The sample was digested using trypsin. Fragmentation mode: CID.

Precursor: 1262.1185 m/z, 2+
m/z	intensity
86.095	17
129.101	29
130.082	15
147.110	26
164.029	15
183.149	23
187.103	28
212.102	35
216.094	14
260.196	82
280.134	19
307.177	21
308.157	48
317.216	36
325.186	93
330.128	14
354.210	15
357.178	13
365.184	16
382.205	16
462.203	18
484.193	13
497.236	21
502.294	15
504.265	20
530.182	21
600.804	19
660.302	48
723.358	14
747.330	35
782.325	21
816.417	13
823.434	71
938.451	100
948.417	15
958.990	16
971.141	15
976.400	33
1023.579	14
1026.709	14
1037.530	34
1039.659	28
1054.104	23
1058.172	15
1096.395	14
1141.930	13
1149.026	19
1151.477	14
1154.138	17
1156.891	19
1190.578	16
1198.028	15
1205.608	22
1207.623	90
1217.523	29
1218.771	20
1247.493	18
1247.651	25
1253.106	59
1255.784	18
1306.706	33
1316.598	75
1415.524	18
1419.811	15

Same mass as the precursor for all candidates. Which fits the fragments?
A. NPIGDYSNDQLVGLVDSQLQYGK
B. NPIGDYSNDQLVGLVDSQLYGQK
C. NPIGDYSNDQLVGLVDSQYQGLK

NPIGDYSNDQLVGLVDSQYQGLK, listed as C.

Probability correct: 99%
Annotation: 86.095 -> Imm-L/I; 129.101 -> y1-H2O; 147.110 -> y1; 212.102 -> b2; 260.196 -> y2; 307.177 -> b3-H2O; 308.157 -> b3-NH3; 317.216 -> y3; 325.186 -> b3; 354.210 -> a4; 357.178 -> DQL internal; 365.184 -> b4-NH3; 382.205 -> b4; 497.236 -> b5; 660.302 -> b6; 747.330 -> b7; 823.434 -> y7; 938.451 -> y8; 976.400 -> b9; 1037.530 -> y9; 1207.623 -> y11; 1217.523 -> b11; 1253.106 -> parent-H2O^2; 1306.706 -> y12; 1316.598 -> b12; 1419.811 -> y13